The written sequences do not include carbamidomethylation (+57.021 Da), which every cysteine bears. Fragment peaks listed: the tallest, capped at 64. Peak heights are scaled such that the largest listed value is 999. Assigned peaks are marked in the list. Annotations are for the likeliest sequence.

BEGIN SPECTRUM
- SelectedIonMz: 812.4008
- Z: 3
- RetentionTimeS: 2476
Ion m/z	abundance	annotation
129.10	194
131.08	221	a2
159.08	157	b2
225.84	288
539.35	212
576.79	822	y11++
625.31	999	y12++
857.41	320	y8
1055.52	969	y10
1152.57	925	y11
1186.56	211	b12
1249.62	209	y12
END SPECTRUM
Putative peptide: SADASKVEGVNQPPPTPGADDQVR, 60%

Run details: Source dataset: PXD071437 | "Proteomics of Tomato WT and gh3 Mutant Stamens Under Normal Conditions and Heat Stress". The biological source of the sample is Solanum lycopersicum. Sample details: strain: Micro-Tom; material: stamens from 10 mm floral buds. Proteolysis was carried out with trypsin. Spectrometer: Q Exactive.